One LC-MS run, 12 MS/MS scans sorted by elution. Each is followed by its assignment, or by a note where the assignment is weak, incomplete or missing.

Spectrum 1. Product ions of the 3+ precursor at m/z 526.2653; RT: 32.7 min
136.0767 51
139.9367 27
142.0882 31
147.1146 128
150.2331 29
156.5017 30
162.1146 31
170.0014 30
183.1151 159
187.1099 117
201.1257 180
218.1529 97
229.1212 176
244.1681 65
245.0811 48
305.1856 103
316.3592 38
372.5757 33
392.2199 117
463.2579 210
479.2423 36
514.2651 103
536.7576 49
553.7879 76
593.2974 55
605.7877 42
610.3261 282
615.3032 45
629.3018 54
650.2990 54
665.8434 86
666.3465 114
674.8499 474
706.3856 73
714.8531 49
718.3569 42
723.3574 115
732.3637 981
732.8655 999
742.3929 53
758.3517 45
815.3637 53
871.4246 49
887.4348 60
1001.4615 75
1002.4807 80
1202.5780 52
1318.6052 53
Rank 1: LDELRDEGK(cm)ASSAK
ID confidence: leaning
Explained peaks:
136.0767 51 unknown
139.9367 27 unknown
142.0882 31 unknown
147.1146 128 y1
150.2331 29 unknown
156.5017 30 unknown
162.1146 31 unknown
170.0014 30 unknown
183.1151 159 unknown
187.1099 117 unknown
201.1257 180 a2
218.1529 97 y2
229.1212 176 b2
244.1681 65 unknown
245.0811 48 int. DE
305.1856 103 y3
316.3592 38 unknown
372.5757 33 unknown
392.2199 117 y4
463.2579 210 y5
479.2423 36 unknown
514.2651 103 int. DELR
536.7576 49 unknown
553.7879 76 y10++
593.2974 55 b10++
605.7877 42 unknown
610.3261 282 y11++
615.3032 45 unknown
629.3018 54 unknown
650.2990 54 unknown
665.8434 86 y12-H2O++
666.3465 114 y12-H2O++ M+1
674.8499 474 y12++
706.3856 73 y7
714.8531 49 unknown
718.3569 42 unknown
723.3574 115 y13-H2O++
732.3637 981 y13++
732.8655 999 y13++ M+1
742.3929 53 unknown
758.3517 45 unknown
815.3637 53 unknown
871.4246 49 b7
887.4348 60 unknown
1001.4615 75 unknown
1002.4807 80 unknown
1202.5780 52 unknown
1318.6052 53 unknown

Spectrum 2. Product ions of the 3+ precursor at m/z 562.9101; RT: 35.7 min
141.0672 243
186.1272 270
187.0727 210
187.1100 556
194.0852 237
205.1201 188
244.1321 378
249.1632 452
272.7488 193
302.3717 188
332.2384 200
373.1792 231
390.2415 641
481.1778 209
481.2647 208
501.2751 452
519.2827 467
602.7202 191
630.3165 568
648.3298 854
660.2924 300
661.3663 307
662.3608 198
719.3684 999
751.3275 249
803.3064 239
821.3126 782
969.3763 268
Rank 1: ADDKETC(cm)FAEEGKK(cm)
ID confidence: leaning
Explained peaks:
141.0672 243 unknown
186.1272 270 int. GK
187.0727 210 b2
187.1100 556 y3-NH3++
194.0852 237 unknown
205.1201 188 y1
244.1321 378 int. DK
249.1632 452 unknown
272.7488 193 unknown
302.3717 188 unknown
332.2384 200 unknown
373.1792 231 int. DKE
390.2415 641 y3
481.1778 209 unknown
481.2647 208 unknown
501.2751 452 y4-H2O
519.2827 467 y4
602.7202 191 unknown
630.3165 568 y5-H2O
648.3298 854 y5
660.2924 300 b6
661.3663 307 unknown
662.3608 198 unknown
719.3684 999 y6
751.3275 249 unknown
803.3064 239 b7-H2O
821.3126 782 b7
969.3763 268 unknown

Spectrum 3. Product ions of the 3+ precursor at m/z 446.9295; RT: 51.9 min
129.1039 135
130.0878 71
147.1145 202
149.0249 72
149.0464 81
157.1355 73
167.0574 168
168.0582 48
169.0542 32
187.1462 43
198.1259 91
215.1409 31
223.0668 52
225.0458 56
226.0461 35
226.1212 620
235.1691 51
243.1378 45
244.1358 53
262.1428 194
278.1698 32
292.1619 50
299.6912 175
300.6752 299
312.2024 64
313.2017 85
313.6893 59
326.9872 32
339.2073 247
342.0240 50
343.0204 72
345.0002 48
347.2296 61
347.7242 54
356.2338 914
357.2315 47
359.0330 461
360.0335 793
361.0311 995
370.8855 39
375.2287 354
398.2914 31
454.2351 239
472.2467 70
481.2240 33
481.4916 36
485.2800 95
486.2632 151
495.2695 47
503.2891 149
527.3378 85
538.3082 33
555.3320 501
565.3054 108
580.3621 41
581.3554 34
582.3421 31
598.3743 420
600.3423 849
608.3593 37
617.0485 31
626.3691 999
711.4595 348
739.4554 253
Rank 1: K(fo)RIEAIPQIDK
ID confidence: fairly confident
Explained peaks:
129.1039 135 a1
130.0878 71 y1-NH3
147.1145 202 y1
149.0249 72 unknown
149.0464 81 unknown
157.1355 73 unknown
167.0574 168 unknown
168.0582 48 unknown
169.0542 32 unknown
187.1462 43 unknown
198.1259 91 unknown
215.1409 31 unknown
223.0668 52 unknown
225.0458 56 unknown
226.0461 35 unknown
226.1212 620 unknown
235.1691 51 unknown
243.1378 45 unknown
244.1358 53 unknown
262.1428 194 y2
278.1698 32 b4++
292.1619 50 y5-NH3++
299.6912 175 unknown
300.6752 299 y5++
312.2024 64 unknown
313.2017 85 b2
313.6893 59 b5++
326.9872 32 unknown
339.2073 247 int. IPQ
342.0240 50 unknown
343.0204 72 unknown
345.0002 48 unknown
347.2296 61 unknown
347.7242 54 unknown
356.2338 914 unknown
357.2315 47 unknown
359.0330 461 unknown
360.0335 793 unknown
361.0311 995 unknown
370.8855 39 unknown
375.2287 354 y3
398.2914 31 a3
454.2351 239 int. PQID
472.2467 70 unknown
481.2240 33 unknown
481.4916 36 unknown
485.2800 95 y4-H2O
486.2632 151 y4-NH3
495.2695 47 unknown
503.2891 149 y4
527.3378 85 a4
538.3082 33 b4-NH3
555.3320 501 b4
565.3054 108 unknown
580.3621 41 unknown
581.3554 34 unknown
582.3421 31 unknown
598.3743 420 a5
600.3423 849 y5
608.3593 37 b5-H2O
617.0485 31 unknown
626.3691 999 b5
711.4595 348 a6
739.4554 253 b6

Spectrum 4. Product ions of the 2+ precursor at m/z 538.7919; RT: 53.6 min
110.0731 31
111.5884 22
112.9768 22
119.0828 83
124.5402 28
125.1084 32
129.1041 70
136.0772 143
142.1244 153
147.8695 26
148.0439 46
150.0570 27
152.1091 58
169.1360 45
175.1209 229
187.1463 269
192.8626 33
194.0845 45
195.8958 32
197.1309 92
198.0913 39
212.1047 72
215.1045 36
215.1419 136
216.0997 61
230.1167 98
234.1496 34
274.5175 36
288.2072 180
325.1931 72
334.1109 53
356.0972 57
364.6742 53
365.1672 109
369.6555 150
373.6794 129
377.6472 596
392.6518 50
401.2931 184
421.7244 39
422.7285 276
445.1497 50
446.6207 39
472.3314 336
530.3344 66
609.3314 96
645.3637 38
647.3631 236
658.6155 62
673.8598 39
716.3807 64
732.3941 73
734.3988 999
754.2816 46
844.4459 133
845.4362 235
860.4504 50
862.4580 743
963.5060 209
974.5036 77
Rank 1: LTQS(fo)M(ox)AIIR
ID confidence: fairly confident
Explained peaks:
110.0731 31 unknown
111.5884 22 unknown
112.9768 22 unknown
119.0828 83 unknown
124.5402 28 unknown
125.1084 32 unknown
129.1041 70 unknown
136.0772 143 unknown
142.1244 153 unknown
147.8695 26 unknown
148.0439 46 unknown
150.0570 27 unknown
152.1091 58 unknown
169.1360 45 unknown
175.1209 229 y1
187.1463 269 a2
192.8626 33 unknown
194.0845 45 unknown
195.8958 32 unknown
197.1309 92 b2-H2O
198.0913 39 unknown
212.1047 72 int. TQ-H2O
215.1045 36 unknown
215.1419 136 b2
216.0997 61 unknown
230.1167 98 int. TQ
234.1496 34 unknown
274.5175 36 unknown
288.2072 180 y2
325.1931 72 b3-H2O
334.1109 53 int. S(fo)M(ox)A
356.0972 57 unknown
364.6742 53 unknown
365.1672 109 unknown
369.6555 150 unknown
373.6794 129 unknown
377.6472 596 unknown
392.6518 50 unknown
401.2931 184 y3
421.7244 39 unknown
422.7285 276 y7-H2O++
445.1497 50 unknown
446.6207 39 unknown
472.3314 336 y4
530.3344 66 unknown
609.3314 96 unknown
645.3637 38 unknown
647.3631 236 unknown
658.6155 62 unknown
673.8598 39 unknown
716.3807 64 y6-H2O
732.3941 73 unknown
734.3988 999 y6
754.2816 46 unknown
844.4459 133 y7-H2O
845.4362 235 y7-NH3
860.4504 50 unknown
862.4580 743 y7
963.5060 209 y8
974.5036 77 unknown

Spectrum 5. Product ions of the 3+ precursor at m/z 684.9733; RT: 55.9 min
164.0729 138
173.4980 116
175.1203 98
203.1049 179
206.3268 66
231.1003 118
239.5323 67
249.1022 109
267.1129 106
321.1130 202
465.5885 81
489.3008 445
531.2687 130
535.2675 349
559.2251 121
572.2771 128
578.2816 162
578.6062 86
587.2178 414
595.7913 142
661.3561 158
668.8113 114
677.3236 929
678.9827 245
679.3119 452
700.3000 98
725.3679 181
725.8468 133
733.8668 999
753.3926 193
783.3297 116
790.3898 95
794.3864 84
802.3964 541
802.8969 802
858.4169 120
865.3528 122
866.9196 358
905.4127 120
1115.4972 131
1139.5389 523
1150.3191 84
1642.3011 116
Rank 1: (fo)-YEEHLYERDEGDKWR
ID confidence: leaning
Explained peaks:
164.0729 138 a1
173.4980 116 unknown
175.1203 98 y1
203.1049 179 unknown
206.3268 66 unknown
231.1003 118 unknown
239.5323 67 unknown
249.1022 109 int. EH-H2O
267.1129 106 int. EH
321.1130 202 b2
465.5885 81 unknown
489.3008 445 y3
531.2687 130 y8++
535.2675 349 y12+++
559.2251 121 a4
572.2771 128 unknown
578.2816 162 y13+++
578.6062 86 unknown
587.2178 414 b4
595.7913 142 y9++
661.3561 158 y5
668.8113 114 y10-NH3++
677.3236 929 y10++
678.9827 245 p-H2O+++
679.3119 452 p-NH3+++
700.3000 98 b5
725.3679 181 unknown
725.8468 133 unknown
733.8668 999 y11++
753.3926 193 unknown
783.3297 116 unknown
790.3898 95 y6
794.3864 84 unknown
802.3964 541 y12++
802.8969 802 y12++ M+1
858.4169 120 unknown
865.3528 122 unknown
866.9196 358 y13++
905.4127 120 unknown
1115.4972 131 unknown
1139.5389 523 unknown
1150.3191 84 unknown
1642.3011 116 unknown

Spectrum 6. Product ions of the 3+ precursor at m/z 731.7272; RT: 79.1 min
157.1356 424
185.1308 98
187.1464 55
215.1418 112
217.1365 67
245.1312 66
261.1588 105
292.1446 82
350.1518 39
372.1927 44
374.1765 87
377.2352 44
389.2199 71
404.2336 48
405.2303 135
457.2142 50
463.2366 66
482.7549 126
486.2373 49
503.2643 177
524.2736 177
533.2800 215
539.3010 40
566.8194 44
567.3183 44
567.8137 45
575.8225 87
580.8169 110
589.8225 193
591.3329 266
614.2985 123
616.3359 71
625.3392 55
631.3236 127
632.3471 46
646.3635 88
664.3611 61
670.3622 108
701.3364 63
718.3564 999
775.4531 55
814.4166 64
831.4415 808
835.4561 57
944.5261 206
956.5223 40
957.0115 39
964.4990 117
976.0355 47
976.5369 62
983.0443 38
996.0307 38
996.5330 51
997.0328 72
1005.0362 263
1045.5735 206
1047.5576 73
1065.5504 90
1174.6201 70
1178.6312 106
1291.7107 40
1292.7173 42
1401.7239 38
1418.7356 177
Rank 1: ALPGHLK(cm)PFETLLSQNQGGK
ID confidence: leaning
Explained peaks:
157.1356 424 a2
185.1308 98 b2
187.1464 55 int. TL-CO
215.1418 112 int. TL
217.1365 67 int. PF-CO
245.1312 66 int. PF
261.1588 105 y3
292.1446 82 int. PGH
350.1518 39 unknown
372.1927 44 y4-NH3
374.1765 87 int. PFE
377.2352 44 unknown
389.2199 71 y4
404.2336 48 unknown
405.2303 135 int. LPGH
457.2142 50 unknown
463.2366 66 unknown
482.7549 126 unknown
486.2373 49 y5-NH3
503.2643 177 y5
524.2736 177 unknown
533.2800 215 unknown
539.3010 40 unknown
566.8194 44 unknown
567.3183 44 unknown
567.8137 45 unknown
575.8225 87 unknown
580.8169 110 unknown
589.8225 193 unknown
591.3329 266 int. PGHLK(cm)
614.2985 123 y6-NH3
616.3359 71 b11-H2O++
625.3392 55 b11++
631.3236 127 y6
632.3471 46 unknown
646.3635 88 unknown
664.3611 61 unknown
670.3622 108 y18+++
701.3364 63 y7-NH3
718.3564 999 y7
775.4531 55 b7
814.4166 64 y8-NH3
831.4415 808 y8
835.4561 57 unknown
944.5261 206 y9
956.5223 40 unknown
957.0115 39 unknown
964.4990 117 unknown
976.0355 47 unknown
976.5369 62 unknown
983.0443 38 unknown
996.0307 38 y18-H2O++
996.5330 51 y18-NH3++
997.0328 72 y18-NH3++ M+1
1005.0362 263 y18++
1045.5735 206 y10
1047.5576 73 unknown
1065.5504 90 unknown
1174.6201 70 y11
1178.6312 106 unknown
1291.7107 40 unknown
1292.7173 42 unknown
1401.7239 38 y13-NH3
1418.7356 177 y13

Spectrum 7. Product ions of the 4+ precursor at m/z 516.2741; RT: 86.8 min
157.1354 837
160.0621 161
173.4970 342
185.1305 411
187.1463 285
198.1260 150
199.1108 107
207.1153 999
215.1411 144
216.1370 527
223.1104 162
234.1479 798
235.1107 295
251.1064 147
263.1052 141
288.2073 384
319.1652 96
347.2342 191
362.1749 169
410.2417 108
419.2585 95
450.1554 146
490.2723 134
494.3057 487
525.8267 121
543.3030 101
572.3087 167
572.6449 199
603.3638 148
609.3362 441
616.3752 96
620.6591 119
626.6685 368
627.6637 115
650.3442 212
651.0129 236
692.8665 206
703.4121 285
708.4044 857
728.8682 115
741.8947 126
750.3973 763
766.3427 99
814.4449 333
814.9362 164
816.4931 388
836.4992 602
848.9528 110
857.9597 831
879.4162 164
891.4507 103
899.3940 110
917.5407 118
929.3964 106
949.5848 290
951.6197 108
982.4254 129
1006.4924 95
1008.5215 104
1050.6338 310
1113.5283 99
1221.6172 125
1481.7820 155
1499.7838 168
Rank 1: not identified

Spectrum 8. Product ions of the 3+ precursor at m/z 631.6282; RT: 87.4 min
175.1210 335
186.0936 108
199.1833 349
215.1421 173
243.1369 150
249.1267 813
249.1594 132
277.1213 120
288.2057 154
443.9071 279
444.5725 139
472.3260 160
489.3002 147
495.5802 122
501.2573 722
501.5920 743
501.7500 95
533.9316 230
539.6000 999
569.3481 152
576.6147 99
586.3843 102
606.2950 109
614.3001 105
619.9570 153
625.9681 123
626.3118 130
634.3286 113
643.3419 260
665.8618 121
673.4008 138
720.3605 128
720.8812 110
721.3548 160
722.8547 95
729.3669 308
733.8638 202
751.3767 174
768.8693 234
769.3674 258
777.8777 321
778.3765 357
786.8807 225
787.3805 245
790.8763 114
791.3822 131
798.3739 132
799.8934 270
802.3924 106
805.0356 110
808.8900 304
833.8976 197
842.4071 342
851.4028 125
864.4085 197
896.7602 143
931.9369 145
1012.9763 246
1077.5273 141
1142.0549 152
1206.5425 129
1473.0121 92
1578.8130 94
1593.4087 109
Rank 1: FEDGDLTLYQSNAILR, carrying a calcium ion in place of two protons (+37.947 Da) at an undetermined site
ID confidence: tentative
Explained peaks:
175.1210 335 y1
186.0936 108 unknown
199.1833 349 unknown
215.1421 173 unknown
243.1369 150 unknown
249.1267 813 a2
249.1594 132 unknown
277.1213 120 b2
288.2057 154 y2
443.9071 279 unknown
444.5725 139 unknown
472.3260 160 y4
489.3002 147 unknown
495.5802 122 unknown
501.2573 722 y13+++
501.5920 743 y13+++ M+1
501.7500 95 unknown
533.9316 230 unknown
539.6000 999 y14+++
569.3481 152 y5-NH3
576.6147 99 unknown
586.3843 102 unknown
606.2950 109 unknown
614.3001 105 unknown
619.9570 153 unknown
625.9681 123 p-NH3+++
626.3118 130 unknown
634.3286 113 unknown
643.3419 260 unknown
665.8618 121 unknown
673.4008 138 y6
720.3605 128 unknown
720.8812 110 unknown
721.3548 160 unknown
722.8547 95 y12++
729.3669 308 unknown
733.8638 202 unknown
751.3767 174 y13++
768.8693 234 unknown
769.3674 258 unknown
777.8777 321 unknown
778.3765 357 unknown
786.8807 225 unknown
787.3805 245 unknown
790.8763 114 unknown
791.3822 131 unknown
798.3739 132 unknown
799.8934 270 y14-H2O++
802.3924 106 unknown
805.0356 110 unknown
808.8900 304 y14++
833.8976 197 unknown
842.4071 342 unknown
851.4028 125 unknown
864.4085 197 y15-H2O++
896.7602 143 unknown
931.9369 145 unknown
1012.9763 246 unknown
1077.5273 141 unknown
1142.0549 152 unknown
1206.5425 129 unknown
1473.0121 92 unknown
1578.8130 94 unknown
1593.4087 109 unknown

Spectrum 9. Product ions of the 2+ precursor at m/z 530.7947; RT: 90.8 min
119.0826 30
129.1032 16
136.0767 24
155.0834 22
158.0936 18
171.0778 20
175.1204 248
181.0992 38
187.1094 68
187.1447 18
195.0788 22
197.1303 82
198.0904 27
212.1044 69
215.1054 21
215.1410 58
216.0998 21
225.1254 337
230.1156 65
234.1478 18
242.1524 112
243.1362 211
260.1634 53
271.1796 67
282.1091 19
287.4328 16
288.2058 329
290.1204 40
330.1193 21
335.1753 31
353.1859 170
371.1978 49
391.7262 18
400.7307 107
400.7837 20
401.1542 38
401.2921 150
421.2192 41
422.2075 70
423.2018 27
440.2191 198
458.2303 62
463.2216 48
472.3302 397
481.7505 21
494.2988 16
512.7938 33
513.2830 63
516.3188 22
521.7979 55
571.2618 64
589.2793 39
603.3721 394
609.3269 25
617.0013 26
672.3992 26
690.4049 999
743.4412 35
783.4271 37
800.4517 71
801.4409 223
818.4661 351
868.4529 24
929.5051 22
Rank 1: (fo)-LTQSMAIIR
ID confidence: leaning
Next best: LT(fo)QSMAIIR, doubtful
Explained peaks (top candidate):
119.0826 30 unknown
129.1032 16 unknown
136.0767 24 unknown
155.0834 22 unknown
158.0936 18 y1-NH3
171.0778 20 unknown
175.1204 248 y1
181.0992 38 unknown
187.1094 68 unknown
187.1447 18 unknown
195.0788 22 unknown
197.1303 82 unknown
198.0904 27 int. QS-H2O
212.1044 69 int. TQ-H2O
215.1054 21 unknown
215.1410 58 a2
216.0998 21 int. QS
225.1254 337 b2-H2O
230.1156 65 int. TQ
234.1478 18 unknown
242.1524 112 unknown
243.1362 211 b2
260.1634 53 unknown
271.1796 67 y2-NH3
282.1091 19 unknown
287.4328 16 unknown
288.2058 329 y2
290.1204 40 int. SMA
330.1193 21 unknown
335.1753 31 unknown
353.1859 170 b3-H2O
371.1978 49 b3
391.7262 18 unknown
400.7307 107 y7-H2O++
400.7837 20 unknown
401.1542 38 unknown
401.2921 150 y3
421.2192 41 unknown
422.2075 70 unknown
423.2018 27 unknown
440.2191 198 b4-H2O
458.2303 62 b4
463.2216 48 unknown
472.3302 397 y4
481.7505 21 unknown
494.2988 16 unknown
512.7938 33 unknown
513.2830 63 unknown
516.3188 22 unknown
521.7979 55 p-H2O++
571.2618 64 b5-H2O
589.2793 39 unknown
603.3721 394 y5
609.3269 25 unknown
617.0013 26 unknown
672.3992 26 y6-H2O
690.4049 999 y6
743.4412 35 unknown
783.4271 37 unknown
800.4517 71 y7-H2O
801.4409 223 y7-NH3
818.4661 351 y7
868.4529 24 unknown
929.5051 22 unknown

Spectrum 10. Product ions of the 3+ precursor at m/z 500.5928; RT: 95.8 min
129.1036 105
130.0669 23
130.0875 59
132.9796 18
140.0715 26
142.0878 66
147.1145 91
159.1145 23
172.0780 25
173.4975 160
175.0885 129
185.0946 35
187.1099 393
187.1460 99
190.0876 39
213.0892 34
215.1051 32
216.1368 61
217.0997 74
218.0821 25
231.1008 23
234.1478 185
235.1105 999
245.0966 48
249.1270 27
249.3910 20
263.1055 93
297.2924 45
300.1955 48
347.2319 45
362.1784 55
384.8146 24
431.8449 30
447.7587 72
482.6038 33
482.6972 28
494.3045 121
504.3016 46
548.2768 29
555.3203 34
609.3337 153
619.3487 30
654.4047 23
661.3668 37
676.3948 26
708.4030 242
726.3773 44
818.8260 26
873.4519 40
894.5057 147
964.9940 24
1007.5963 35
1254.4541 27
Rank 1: DFETLK(cm)VDFLSK
ID confidence: leaning
Explained peaks:
129.1036 105 y1-H2O
130.0669 23 unknown
130.0875 59 y1-NH3
132.9796 18 unknown
140.0715 26 unknown
142.0878 66 unknown
147.1145 91 y1
159.1145 23 unknown
172.0780 25 unknown
173.4975 160 unknown
175.0885 129 unknown
185.0946 35 unknown
187.1099 393 int. VD-CO
187.1460 99 unknown
190.0876 39 unknown
213.0892 34 int. ET-H2O
215.1051 32 int. VD
216.1368 61 y2-H2O
217.0997 74 unknown
218.0821 25 unknown
231.1008 23 int. ET
234.1478 185 y2
235.1105 999 a2
245.0966 48 b2-H2O
249.1270 27 unknown
249.3910 20 unknown
263.1055 93 b2
297.2924 45 unknown
300.1955 48 int. LK(cm)
347.2319 45 y3
362.1784 55 int. VDF
384.8146 24 unknown
431.8449 30 unknown
447.7587 72 y7++
482.6038 33 unknown
482.6972 28 unknown
494.3045 121 y4
504.3016 46 y8++
548.2768 29 int. K(cm)VDF
555.3203 34 unknown
609.3337 153 y5
619.3487 30 y10++
654.4047 23 unknown
661.3668 37 unknown
676.3948 26 unknown
708.4030 242 y6
726.3773 44 unknown
818.8260 26 unknown
873.4519 40 b7-H2O
894.5057 147 y7
964.9940 24 unknown
1007.5963 35 y8
1254.4541 27 unknown

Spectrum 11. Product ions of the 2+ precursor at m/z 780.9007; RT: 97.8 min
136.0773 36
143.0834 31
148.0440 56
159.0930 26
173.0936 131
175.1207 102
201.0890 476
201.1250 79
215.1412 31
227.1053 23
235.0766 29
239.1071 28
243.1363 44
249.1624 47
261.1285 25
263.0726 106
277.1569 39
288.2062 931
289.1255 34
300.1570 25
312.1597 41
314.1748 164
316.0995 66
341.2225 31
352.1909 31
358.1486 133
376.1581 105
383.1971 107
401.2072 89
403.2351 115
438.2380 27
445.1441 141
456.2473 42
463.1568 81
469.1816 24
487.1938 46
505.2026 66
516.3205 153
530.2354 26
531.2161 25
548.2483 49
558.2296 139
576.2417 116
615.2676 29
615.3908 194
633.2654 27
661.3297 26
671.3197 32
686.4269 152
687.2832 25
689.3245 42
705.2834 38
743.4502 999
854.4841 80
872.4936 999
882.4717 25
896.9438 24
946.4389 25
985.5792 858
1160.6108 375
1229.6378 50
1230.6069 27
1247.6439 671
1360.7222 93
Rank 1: no reliable match

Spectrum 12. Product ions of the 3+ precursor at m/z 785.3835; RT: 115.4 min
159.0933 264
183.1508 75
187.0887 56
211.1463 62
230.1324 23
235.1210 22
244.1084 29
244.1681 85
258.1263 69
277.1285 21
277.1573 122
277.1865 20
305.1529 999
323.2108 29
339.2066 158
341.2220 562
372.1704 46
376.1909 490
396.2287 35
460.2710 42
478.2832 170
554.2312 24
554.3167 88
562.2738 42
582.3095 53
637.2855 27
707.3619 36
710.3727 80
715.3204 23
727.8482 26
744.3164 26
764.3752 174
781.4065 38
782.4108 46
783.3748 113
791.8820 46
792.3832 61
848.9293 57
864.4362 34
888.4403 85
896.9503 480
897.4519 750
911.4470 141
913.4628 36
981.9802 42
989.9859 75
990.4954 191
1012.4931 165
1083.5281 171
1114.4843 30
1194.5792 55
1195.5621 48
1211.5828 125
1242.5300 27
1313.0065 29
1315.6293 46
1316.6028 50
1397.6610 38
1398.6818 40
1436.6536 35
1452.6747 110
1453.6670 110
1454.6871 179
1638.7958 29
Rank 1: (fo)-YIAWPLQGWQATFGGGDHPPK
ID confidence: fairly confident
Explained peaks:
159.0933 264 imm W
183.1508 75 int. PL-CO
187.0887 56 unknown
211.1463 62 int. PL
230.1324 23 int. AW-CO
235.1210 22 int. HP
244.1084 29 int. GW
244.1681 85 y2
258.1263 69 int. AW
277.1285 21 unknown
277.1573 122 a2
277.1865 20 unknown
305.1529 999 b2
323.2108 29 y3-H2O
339.2066 158 int. PLQ
341.2220 562 y3
372.1704 46 int. QGW
376.1909 490 b3
396.2287 35 int. PLQG
460.2710 42 y4-H2O
478.2832 170 y4
554.2312 24 unknown
554.3167 88 unknown
562.2738 42 b4
582.3095 53 int. PLQGW
637.2855 27 unknown
707.3619 36 y7
710.3727 80 int. PLQGWQ
715.3204 23 unknown
727.8482 26 y14++
744.3164 26 unknown
764.3752 174 y8
781.4065 38 unknown
782.4108 46 unknown
783.3748 113 y15-NH3++
791.8820 46 y15++
792.3832 61 y15++ M+1
848.9293 57 unknown
864.4362 34 unknown
888.4403 85 y17-NH3++
896.9503 480 y17++
897.4519 750 y17++ M+1
911.4470 141 y9
913.4628 36 unknown
981.9802 42 unknown
989.9859 75 y18++
990.4954 191 unknown
1012.4931 165 y10
1083.5281 171 y11
1114.4843 30 unknown
1194.5792 55 unknown
1195.5621 48 unknown
1211.5828 125 y12
1242.5300 27 unknown
1313.0065 29 unknown
1315.6293 46 unknown
1316.6028 50 unknown
1397.6610 38 y13
1398.6818 40 unknown
1436.6536 35 unknown
1452.6747 110 unknown
1453.6670 110 unknown
1454.6871 179 y14
1638.7958 29 unknown

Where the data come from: The biological material was derived from Rattus norvegicus. The protease used was trypsin. Instrument for these spectra: Orbitrap Fusion.